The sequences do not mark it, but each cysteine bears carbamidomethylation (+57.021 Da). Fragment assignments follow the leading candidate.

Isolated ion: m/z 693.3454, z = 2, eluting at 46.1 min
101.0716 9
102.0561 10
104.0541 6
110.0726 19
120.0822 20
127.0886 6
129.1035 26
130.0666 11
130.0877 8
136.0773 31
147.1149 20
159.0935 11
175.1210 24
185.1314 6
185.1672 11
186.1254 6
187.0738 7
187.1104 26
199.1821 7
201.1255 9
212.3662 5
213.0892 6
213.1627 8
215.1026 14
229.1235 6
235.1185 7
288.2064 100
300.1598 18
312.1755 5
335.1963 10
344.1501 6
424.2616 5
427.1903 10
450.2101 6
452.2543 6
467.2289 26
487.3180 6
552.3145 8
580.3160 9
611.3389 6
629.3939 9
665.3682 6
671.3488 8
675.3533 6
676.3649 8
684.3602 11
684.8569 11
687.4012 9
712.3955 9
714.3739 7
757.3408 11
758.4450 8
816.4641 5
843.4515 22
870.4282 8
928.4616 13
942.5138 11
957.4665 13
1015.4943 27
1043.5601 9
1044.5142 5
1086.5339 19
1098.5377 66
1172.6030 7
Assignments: [(147.1149, "y1"), (335.1963, "y3"), (611.3389, "y5"), (928.4616, "y8"), (1015.4943, "y9"), (1086.5339, "y10"), (187.0738, "b2"), (300.1598, "b3"), (129.1035, "y1-18"), (130.0877, "y1-17"), (757.3408, "b8-18"), (102.0561, "immonium E"), (104.0541, "immonium M"), (136.0773, "immonium Y")]
Leading candidate: ADIASGMEYLSTK (confidence 99%)
Chemical formula: C59H96N14O22S | Error: +15.7 ppm | Intensity explained: 25% | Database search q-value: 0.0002 | Protein's organism: Homo sapiens | Measured neutral mass: 1384.676 Da | Termini: one end was not made by the enzyme

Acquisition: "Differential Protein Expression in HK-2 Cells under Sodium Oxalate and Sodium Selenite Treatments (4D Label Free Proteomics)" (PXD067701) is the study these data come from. The specimen is from Homo sapiens. Recorded for this sample: strain: HK-2; material: cells. The protein sample was treated with trypsin for digestion. Spectra were recorded on Q Exactive using HCD fragmentation.